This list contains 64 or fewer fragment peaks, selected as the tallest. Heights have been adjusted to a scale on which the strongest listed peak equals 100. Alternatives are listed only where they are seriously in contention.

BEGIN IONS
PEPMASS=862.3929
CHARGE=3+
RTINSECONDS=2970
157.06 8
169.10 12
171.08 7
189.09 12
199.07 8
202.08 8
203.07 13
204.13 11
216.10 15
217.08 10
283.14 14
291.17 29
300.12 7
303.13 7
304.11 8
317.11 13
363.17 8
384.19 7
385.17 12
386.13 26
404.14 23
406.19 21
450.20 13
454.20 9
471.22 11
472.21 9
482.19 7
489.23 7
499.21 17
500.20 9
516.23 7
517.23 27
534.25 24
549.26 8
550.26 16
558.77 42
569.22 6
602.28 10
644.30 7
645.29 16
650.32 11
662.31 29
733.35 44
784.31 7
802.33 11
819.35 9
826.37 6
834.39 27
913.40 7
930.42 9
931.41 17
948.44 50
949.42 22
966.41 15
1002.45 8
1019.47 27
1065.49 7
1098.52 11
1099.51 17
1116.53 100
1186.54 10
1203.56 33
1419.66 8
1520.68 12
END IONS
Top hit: SDNSLSSQFVTSESPANTAQQDSGK
Confidence: secure
Precursor error: +1.7 ppm | Bond coverage: 18 of 24 | Observed mass: 2584.157 Da | Residues whose order the peaks leave open: S1-D2, S6-Q8, T11-E13, G24-K25
Fragment assignments: y2 204.13, y3 291.17, y4 406.19, y5 534.25, y6 662.31, y7 733.35, y8 834.39, y9 948.44, y10 1019.47, y11 1116.53, y11++ 558.77, y12 1203.56, y12++ 602.28, y15 1520.68, b2 203.07, b3 317.11, b4 404.14, b5 517.23, b8 819.35, b9 966.41, b10 1065.49, y6-H2O 644.30, y6-NH3 645.29, y9-H2O 930.42, y9-NH3 931.41, y10-NH3 1002.45, y11-H2O 1098.52, y11-NH3 1099.51, y11-NH3++ 550.26, y12-NH3 1186.54, b4-H2O 386.13, b5-H2O 499.21, b5-NH3 500.20, a5 489.23, int. PA 169.10, int. TS-H2O 171.08, int. TS 189.09, int. SE-H2O 199.07, int. NS 202.08, int. SQ 216.10, int. SE 217.08, int. PAN 283.14, int. SSQ 303.13, int. SES 304.11, int. SQF 363.17, int. PANT 384.19, int. ESPA 385.17, int. SSQF 450.20

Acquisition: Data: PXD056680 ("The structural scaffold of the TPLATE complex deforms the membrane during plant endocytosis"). Sample: Arabidopsis thaliana. The digestion used trypsin.